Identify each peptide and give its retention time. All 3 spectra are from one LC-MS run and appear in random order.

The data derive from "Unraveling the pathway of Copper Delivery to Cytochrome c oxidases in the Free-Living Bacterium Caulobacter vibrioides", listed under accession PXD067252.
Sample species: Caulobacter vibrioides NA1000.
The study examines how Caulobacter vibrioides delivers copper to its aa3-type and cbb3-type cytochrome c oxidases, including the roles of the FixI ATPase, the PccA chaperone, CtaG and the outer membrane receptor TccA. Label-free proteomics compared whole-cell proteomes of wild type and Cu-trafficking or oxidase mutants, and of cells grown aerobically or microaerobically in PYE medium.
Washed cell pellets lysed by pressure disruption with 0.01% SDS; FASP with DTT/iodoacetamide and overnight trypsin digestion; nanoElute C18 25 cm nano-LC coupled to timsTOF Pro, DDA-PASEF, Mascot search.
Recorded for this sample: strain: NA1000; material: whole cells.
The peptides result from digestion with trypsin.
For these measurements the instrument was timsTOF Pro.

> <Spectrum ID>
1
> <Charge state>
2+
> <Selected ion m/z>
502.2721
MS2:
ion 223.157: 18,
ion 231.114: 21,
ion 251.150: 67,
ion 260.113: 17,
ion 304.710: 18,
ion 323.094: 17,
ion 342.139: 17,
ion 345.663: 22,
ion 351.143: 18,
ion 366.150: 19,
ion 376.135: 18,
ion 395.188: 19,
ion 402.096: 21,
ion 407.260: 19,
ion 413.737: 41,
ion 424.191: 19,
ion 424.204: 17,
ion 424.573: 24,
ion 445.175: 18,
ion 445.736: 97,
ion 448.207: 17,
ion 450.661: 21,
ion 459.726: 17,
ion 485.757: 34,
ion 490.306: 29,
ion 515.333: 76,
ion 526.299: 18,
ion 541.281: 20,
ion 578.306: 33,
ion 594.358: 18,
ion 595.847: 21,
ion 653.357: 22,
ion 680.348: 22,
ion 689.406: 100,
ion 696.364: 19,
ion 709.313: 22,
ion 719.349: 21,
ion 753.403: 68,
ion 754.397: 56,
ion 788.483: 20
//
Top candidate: LHGAAM(ox)FLK (firm)
Labelled peaks:
y3	407.260
y6	696.364
y7	753.403
y8++	445.736
b2	251.150
y4-CH4SO	490.306
b7-CH4SO	680.348
a2	223.157
internal AM(ox)F	366.150
RT (min): 24.4

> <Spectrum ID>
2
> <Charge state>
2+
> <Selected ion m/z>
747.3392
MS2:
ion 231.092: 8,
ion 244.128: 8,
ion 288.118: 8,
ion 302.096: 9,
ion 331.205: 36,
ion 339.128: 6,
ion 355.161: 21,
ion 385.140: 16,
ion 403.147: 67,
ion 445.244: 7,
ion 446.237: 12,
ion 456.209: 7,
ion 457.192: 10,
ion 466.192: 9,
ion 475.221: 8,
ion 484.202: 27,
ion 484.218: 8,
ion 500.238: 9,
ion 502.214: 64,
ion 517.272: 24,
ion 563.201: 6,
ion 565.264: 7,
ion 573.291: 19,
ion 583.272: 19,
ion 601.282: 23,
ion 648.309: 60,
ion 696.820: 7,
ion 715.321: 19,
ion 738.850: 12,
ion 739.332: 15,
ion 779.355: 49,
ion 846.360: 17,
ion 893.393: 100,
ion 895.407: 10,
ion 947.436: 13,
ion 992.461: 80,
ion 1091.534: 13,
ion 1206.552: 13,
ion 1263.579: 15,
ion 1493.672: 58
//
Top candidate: TEGDVVNMMADGVR (firm)
Labelled peaks:
y3	331.205
y4	446.237
y5	517.272
y6	648.309
y7	779.355
y8	893.393
y9	992.461
y10	1091.534
y11	1206.552
y12	1263.579
y13++	696.820
b3	288.118
b4	403.147
b5	502.214
b6	601.282
b7	715.321
b8	846.360
y5-NH3	500.238
b4-H2O	385.140
b5-H2O	484.202
b6-H2O	583.272
prec	1493.672
internal EGD	302.096
RT (min): 35.6

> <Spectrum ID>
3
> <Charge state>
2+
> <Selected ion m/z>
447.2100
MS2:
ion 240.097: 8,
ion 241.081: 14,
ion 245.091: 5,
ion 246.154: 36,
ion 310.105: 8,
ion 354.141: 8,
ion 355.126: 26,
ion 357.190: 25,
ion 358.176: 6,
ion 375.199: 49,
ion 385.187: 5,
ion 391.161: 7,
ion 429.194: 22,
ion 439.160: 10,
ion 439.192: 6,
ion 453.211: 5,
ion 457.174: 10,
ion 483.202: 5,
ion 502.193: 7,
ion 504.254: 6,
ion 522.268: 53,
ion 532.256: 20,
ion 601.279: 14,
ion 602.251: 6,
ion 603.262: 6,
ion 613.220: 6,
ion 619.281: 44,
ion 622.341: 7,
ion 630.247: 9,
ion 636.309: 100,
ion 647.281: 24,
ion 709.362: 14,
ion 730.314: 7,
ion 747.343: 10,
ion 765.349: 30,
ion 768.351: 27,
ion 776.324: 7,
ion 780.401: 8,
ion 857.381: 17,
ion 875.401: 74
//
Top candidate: QENFEAR (firm)
Labelled peaks:
y2	246.154
y3	375.199
y4	522.268
y5	636.309
y6	765.349
y3-H2O	357.190
y3-NH3	358.176
y4-H2O	504.254
y5-NH3	619.281
y6-H2O	747.343
b2-H2O	240.097
b2-NH3	241.081
b3-H2O	354.141
b3-NH3	355.126
b4-NH3	502.193
b5-H2O	630.247
internal ENF	391.161
RT (min): 15.4